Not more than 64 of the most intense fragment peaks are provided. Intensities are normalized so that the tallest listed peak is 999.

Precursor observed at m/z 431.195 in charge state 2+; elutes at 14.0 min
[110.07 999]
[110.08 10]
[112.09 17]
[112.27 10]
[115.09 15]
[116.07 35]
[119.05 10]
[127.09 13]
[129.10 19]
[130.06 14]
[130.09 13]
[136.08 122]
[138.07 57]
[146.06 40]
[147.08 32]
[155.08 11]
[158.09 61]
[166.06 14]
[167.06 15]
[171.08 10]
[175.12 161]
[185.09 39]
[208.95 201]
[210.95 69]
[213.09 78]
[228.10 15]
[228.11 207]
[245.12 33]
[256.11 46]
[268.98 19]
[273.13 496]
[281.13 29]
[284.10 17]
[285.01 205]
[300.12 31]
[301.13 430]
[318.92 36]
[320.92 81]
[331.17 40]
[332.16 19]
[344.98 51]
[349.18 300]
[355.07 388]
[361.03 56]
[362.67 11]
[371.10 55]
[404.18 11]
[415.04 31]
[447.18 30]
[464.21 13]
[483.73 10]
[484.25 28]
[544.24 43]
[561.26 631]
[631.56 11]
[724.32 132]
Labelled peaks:
110.07: H immonium
561.26: y5
273.13: a2
301.13: b2
349.18: y3
175.12: y1
724.32: y6
136.08: Y immonium
213.09: PD internal
158.09: y1-NH3
544.24: y5-NH3
331.17: y3-H2O
185.09: PD-CO internal
245.12: y2-NH3
300.12: PDS internal
447.18: y4-NH3
281.13: y5++
332.16: y3-NH3
112.09: R-NH3 immonium
464.21: y4
362.67: y6++
Top hit: HYPDSSR
Posterior probability: 0.99
Backbone bonds with an ion: 5 of 6 | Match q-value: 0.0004 | Source protein: Thrombospondin type 1 domain containing protein (Bm7870, A0A4E9EZP8) | Residues: 1028-1034 | Species: Brugia malayi | Observed mass: 860.375 Da

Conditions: Source species: Brugia malayi. Experimental condition: material: whole worms; time: adult female; treatment: PNGase F deglycosylation in 18O water; extract: total tryptic peptides (no enrichment). The digesting enzyme was trypsin. The fragmentation method was HCD, and the measurements were made on Q Exactive.